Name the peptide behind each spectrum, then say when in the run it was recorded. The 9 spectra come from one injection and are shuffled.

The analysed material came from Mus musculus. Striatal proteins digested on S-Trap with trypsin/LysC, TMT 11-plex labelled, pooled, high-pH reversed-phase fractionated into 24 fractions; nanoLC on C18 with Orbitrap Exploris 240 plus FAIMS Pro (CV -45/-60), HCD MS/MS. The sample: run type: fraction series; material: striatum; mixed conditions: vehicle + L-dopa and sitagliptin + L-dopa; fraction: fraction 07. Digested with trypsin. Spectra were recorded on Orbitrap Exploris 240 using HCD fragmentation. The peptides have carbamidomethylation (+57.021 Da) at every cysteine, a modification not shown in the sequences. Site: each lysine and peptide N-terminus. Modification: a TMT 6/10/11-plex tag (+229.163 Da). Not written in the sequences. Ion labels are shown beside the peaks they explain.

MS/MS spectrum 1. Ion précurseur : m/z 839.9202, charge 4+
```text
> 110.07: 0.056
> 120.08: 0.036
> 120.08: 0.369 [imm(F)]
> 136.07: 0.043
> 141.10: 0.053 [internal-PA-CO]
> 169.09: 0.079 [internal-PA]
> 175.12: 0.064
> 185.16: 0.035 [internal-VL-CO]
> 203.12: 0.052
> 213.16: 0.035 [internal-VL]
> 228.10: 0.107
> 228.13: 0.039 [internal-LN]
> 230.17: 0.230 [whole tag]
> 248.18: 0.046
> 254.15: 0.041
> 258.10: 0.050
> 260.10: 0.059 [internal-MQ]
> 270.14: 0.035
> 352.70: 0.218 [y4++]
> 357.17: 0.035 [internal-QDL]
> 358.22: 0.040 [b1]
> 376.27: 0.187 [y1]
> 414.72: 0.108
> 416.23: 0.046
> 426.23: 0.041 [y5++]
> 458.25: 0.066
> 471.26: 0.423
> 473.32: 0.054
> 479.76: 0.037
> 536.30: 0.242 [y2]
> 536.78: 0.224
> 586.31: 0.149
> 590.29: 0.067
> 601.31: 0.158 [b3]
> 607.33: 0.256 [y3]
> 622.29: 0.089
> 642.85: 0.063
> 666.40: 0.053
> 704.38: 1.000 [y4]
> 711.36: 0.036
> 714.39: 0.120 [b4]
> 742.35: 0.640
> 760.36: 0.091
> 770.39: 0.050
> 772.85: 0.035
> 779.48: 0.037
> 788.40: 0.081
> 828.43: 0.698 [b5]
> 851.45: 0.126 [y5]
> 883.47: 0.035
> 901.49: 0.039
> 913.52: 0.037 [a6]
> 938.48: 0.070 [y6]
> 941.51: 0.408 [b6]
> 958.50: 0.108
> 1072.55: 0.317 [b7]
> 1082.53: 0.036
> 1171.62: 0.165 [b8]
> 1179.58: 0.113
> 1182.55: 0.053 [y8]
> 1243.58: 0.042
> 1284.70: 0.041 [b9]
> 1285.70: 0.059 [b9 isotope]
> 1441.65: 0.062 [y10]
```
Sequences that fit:
  QQDLNIMVLASSSTVVMQDESFPACK (0.99)
Retention time: 112.2 min

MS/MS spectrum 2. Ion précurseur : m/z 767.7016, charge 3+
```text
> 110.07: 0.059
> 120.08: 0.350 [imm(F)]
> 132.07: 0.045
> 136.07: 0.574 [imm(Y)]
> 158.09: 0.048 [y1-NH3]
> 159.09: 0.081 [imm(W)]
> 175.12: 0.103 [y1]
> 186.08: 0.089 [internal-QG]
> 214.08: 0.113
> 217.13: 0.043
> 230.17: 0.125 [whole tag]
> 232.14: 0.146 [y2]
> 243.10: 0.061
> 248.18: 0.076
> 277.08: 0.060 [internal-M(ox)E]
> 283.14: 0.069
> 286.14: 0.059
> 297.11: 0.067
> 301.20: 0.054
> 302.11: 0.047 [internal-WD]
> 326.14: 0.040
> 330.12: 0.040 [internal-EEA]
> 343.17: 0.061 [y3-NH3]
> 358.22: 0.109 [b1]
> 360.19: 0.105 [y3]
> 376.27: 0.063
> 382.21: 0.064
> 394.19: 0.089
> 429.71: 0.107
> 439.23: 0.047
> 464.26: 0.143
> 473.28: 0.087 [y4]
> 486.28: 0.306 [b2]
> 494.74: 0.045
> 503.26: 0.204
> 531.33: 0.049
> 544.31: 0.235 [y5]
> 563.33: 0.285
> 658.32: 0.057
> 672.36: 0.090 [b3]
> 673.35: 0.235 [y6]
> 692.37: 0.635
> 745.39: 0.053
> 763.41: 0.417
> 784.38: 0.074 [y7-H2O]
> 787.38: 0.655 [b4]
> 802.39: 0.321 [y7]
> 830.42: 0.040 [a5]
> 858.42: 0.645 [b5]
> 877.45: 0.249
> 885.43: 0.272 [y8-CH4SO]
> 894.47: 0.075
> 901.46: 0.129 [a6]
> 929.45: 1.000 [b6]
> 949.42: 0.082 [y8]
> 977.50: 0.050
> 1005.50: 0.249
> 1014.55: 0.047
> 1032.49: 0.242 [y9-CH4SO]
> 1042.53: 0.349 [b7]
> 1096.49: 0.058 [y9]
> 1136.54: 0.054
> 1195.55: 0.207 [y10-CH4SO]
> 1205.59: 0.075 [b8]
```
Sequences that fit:
  QQWDAAIYFM(ox)EEALQGR (0.99)
Retention time: 97.0 min

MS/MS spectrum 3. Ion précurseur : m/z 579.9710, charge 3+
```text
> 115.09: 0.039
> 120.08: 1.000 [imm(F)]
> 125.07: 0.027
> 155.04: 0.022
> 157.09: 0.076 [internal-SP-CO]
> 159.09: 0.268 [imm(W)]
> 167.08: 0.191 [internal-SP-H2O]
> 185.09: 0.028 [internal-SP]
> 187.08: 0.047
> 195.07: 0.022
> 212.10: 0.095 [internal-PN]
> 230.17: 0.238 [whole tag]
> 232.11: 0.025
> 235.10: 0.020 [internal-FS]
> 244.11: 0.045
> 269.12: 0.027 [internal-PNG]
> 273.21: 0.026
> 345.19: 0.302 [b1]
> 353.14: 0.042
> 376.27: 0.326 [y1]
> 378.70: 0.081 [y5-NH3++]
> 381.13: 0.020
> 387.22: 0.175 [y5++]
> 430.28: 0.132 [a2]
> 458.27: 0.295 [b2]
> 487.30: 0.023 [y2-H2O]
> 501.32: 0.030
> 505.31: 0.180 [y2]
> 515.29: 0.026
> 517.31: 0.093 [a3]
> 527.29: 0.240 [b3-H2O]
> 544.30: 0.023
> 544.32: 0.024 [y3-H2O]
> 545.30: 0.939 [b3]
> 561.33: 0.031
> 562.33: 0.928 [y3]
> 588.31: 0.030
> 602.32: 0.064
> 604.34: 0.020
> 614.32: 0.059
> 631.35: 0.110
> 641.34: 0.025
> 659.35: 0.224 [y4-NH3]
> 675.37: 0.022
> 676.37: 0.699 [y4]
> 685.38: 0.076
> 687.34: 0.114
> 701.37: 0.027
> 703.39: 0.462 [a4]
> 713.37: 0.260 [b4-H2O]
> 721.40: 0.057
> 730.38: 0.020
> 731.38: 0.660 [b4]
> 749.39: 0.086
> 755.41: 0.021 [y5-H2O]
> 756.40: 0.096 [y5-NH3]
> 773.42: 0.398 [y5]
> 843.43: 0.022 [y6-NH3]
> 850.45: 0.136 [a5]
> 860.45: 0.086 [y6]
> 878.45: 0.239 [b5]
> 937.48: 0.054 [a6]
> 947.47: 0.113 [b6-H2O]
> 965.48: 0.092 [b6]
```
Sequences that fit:
  DISWFSPNGEK (0.99)
Retention time: 77.5 min

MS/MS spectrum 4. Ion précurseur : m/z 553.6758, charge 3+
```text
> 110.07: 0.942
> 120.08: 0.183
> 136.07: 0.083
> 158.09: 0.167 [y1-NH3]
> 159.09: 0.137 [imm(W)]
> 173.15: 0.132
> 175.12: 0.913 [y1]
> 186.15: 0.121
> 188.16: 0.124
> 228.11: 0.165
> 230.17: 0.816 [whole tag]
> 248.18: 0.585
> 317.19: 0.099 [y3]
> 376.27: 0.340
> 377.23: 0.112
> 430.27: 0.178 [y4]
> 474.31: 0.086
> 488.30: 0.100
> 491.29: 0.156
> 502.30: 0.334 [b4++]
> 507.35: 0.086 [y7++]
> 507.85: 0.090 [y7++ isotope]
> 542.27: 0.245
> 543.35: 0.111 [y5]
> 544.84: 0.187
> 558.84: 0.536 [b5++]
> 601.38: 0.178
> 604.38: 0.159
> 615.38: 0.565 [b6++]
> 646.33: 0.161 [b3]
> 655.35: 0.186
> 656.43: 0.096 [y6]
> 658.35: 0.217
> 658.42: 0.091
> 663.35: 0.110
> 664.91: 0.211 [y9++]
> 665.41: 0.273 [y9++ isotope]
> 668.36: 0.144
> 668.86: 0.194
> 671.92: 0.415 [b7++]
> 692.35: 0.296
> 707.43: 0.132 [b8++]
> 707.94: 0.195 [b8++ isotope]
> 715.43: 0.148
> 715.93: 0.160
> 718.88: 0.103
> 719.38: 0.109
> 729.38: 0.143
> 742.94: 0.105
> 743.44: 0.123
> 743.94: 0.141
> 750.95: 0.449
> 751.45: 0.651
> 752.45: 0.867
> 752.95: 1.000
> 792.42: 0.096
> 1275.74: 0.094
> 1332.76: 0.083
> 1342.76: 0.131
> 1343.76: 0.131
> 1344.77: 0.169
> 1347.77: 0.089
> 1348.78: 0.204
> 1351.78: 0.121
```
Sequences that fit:
  TWEKLLLAAR (0.99)
Retention time: 77.2 min

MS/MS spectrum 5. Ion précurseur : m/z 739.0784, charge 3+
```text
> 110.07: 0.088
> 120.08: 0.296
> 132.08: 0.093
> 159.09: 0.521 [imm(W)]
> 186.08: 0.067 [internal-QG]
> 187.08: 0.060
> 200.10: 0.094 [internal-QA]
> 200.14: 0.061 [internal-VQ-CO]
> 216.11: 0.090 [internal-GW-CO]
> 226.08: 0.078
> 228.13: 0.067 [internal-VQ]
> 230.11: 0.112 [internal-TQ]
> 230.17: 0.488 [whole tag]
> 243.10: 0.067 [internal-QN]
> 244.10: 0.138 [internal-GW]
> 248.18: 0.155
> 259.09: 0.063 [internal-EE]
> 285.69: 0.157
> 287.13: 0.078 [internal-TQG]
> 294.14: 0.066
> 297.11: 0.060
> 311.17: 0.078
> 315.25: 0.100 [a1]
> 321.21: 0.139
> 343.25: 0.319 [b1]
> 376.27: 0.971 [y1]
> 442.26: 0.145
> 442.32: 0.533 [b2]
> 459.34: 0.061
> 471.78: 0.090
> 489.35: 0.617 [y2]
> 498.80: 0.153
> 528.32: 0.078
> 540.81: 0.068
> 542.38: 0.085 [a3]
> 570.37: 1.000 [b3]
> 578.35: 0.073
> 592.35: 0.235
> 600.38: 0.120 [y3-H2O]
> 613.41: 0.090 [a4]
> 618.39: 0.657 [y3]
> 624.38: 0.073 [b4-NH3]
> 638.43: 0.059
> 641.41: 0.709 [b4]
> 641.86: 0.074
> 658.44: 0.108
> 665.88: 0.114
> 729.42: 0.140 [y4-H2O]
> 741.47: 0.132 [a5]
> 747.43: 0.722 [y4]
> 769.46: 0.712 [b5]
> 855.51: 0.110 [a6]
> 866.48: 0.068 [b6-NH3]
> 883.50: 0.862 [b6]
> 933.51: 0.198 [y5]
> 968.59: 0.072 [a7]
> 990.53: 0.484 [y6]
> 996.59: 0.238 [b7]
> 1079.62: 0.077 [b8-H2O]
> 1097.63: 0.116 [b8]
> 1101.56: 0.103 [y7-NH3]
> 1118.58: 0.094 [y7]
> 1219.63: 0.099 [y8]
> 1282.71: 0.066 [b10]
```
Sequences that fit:
  LVQAQNLTQGWEEIK (0.99)
Retention time: 88.4 min

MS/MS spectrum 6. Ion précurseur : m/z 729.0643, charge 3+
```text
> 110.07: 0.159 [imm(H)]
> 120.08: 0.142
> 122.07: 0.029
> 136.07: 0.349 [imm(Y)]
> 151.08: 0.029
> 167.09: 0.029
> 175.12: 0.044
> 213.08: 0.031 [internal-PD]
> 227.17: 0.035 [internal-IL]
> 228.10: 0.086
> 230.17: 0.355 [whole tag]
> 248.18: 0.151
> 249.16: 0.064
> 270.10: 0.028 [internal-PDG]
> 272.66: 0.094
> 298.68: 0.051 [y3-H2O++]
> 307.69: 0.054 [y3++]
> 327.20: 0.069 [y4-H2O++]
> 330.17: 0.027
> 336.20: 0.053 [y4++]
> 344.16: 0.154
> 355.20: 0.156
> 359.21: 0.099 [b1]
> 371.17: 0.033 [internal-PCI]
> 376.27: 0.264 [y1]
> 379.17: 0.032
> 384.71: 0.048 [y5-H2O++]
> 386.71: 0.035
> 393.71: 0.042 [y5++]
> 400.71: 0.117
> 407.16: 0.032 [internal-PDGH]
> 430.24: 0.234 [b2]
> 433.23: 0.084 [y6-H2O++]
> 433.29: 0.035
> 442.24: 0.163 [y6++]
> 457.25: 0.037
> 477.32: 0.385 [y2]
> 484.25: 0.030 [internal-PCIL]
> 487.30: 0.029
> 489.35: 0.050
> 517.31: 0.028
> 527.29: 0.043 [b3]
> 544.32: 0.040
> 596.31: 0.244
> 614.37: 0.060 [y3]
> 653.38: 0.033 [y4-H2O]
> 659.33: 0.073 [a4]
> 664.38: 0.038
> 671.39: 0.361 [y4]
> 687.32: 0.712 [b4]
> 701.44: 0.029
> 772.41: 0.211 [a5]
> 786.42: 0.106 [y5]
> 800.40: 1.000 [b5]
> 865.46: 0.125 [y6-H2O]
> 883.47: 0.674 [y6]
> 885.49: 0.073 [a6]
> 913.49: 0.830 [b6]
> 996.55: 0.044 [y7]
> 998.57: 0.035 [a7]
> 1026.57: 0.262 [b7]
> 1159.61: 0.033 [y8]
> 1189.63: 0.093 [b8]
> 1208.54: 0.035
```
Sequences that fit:
  EAPCILIYIPDGHTK (0.99)
Retention time: 81.0 min

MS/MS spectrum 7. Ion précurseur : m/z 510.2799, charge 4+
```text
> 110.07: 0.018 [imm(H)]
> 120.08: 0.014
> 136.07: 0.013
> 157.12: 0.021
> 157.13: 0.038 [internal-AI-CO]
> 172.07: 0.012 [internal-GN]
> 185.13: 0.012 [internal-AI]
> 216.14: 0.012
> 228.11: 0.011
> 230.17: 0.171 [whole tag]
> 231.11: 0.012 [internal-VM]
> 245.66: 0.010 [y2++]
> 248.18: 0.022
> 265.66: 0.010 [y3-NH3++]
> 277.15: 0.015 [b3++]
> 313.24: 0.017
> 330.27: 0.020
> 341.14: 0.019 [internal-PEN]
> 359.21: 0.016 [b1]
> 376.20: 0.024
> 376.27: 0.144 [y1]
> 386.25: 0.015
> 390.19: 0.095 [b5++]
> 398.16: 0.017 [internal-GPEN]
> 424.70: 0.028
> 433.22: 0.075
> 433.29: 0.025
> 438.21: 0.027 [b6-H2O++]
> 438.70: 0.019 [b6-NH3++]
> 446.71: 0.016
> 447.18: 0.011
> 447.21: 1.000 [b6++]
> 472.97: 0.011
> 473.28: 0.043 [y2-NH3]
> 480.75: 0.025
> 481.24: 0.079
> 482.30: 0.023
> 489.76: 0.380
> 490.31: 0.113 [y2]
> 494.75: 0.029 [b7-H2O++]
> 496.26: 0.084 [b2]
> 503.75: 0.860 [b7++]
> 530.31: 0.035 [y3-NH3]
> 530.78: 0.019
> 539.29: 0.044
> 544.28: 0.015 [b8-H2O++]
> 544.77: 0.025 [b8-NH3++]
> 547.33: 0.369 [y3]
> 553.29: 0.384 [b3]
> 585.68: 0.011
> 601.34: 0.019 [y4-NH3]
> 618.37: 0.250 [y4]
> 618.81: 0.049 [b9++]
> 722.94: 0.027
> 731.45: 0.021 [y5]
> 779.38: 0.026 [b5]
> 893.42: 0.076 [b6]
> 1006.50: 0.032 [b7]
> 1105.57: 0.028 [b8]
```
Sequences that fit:
  EHGPENIVMAIAGNK (0.99)
Retention time: 68.4 min

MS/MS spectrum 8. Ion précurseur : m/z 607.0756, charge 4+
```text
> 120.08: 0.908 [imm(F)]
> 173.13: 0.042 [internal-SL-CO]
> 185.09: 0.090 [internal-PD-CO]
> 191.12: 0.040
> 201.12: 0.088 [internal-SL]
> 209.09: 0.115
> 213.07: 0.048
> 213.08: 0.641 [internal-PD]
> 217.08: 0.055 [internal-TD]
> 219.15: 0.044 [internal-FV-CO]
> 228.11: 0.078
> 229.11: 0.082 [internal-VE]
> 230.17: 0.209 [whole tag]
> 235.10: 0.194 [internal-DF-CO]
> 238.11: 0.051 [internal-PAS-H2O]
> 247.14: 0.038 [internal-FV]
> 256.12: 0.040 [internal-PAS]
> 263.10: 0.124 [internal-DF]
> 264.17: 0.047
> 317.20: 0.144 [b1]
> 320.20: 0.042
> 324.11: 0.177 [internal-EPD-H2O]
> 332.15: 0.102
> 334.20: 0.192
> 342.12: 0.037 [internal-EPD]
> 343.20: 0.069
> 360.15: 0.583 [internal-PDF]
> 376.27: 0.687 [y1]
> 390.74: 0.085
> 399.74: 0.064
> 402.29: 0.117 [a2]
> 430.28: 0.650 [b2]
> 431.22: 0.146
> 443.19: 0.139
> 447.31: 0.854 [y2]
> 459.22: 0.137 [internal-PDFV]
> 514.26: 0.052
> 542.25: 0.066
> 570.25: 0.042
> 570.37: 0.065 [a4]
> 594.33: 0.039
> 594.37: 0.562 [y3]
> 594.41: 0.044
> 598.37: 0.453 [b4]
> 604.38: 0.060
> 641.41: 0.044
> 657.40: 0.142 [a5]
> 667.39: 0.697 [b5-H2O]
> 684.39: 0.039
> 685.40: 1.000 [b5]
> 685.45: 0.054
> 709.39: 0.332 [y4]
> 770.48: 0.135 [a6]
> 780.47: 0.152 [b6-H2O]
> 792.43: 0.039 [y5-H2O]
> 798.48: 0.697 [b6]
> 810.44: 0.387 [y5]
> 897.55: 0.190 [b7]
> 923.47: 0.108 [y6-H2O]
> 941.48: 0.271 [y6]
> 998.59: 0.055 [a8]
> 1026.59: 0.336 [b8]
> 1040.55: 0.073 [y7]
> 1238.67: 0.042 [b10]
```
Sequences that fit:
  SLPASLVEPDFVMTDFAK (0.99)
Retention time: 113.7 min

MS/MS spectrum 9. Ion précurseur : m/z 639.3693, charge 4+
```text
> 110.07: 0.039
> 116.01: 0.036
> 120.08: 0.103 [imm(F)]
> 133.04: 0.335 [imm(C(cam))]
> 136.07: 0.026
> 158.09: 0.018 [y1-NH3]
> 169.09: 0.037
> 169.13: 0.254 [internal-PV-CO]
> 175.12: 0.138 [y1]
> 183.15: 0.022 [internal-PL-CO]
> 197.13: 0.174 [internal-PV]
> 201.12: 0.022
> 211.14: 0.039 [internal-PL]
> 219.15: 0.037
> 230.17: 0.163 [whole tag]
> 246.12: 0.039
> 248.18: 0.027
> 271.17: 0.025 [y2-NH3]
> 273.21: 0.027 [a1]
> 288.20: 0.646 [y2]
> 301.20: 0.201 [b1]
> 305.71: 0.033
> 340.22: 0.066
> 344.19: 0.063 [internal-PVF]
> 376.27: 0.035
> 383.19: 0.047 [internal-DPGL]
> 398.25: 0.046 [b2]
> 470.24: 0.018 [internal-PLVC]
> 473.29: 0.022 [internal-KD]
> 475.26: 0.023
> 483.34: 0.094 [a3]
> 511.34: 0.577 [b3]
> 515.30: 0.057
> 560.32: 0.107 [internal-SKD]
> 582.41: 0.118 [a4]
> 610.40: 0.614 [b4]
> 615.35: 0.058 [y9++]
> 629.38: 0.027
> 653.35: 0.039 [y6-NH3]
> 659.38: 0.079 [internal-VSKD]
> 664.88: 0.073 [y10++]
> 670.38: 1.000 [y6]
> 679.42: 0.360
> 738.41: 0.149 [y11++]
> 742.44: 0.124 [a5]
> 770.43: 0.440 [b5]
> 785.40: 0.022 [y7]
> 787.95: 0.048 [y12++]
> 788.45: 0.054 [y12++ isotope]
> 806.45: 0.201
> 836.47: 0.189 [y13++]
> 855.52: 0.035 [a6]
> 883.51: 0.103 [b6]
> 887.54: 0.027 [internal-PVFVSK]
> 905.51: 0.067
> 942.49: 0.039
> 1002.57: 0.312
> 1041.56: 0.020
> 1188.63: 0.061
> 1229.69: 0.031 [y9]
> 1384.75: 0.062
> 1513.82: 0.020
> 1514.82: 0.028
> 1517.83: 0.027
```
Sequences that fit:
  APLVCLPVFVSKDPGLDLR (0.99)
Retention time: 104.1 min